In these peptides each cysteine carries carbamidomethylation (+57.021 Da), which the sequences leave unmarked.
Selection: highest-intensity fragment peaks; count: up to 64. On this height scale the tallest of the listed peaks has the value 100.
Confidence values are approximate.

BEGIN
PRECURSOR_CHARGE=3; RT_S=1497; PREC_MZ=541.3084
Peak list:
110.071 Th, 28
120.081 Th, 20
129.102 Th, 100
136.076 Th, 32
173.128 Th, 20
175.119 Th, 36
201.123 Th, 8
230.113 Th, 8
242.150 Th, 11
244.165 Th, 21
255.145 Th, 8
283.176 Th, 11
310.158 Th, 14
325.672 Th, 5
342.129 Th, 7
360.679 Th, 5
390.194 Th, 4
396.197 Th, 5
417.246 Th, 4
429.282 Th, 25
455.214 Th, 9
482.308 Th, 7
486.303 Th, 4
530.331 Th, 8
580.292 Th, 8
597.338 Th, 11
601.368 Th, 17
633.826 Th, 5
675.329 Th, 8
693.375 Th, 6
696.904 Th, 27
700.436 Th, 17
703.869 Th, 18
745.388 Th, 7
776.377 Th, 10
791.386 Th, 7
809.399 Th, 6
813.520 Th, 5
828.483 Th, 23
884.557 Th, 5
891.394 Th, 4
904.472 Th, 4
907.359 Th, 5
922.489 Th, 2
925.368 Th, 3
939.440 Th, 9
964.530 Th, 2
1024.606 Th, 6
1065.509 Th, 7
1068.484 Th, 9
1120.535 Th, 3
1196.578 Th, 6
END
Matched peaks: 129.10 [y1-H2O+], 230.11 [b3+], 283.18 [internal PGK], 360.68 [b6-H2O++], 396.20 [b7-H2O++], 429.28 [y4+], 530.33 [y5+], 580.29 [internal PGK(bio)A], 601.37 [y6+], 693.38 [internal PGK(bio)AL], 696.90 [y12++], 700.44 [y7+], 791.39 [b7-H2O+], 809.40 [b7+], 813.52 [y8+], 884.56 [y9+], 904.47 [b8-H2O+], 922.49 [b8+]
Ranking:
1) GATPGK(bio)ALVATPGKK: 55%

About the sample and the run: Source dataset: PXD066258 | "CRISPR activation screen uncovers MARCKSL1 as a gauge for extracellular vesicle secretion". Organism of origin: Homo sapiens. The study asks how cells balance plasma membrane budding and late endosome fusion in extracellular vesicle release, following up a CRISPRa screen that identified MARCKSL1 as a regulator of CD63 surface display. These runs are gel bands from TurboID proximity biotinylation pull-downs used to find MARCKSL1 interaction partners in human cells. Peptides were generated by digestion with trypsin. Frag. method: HCD.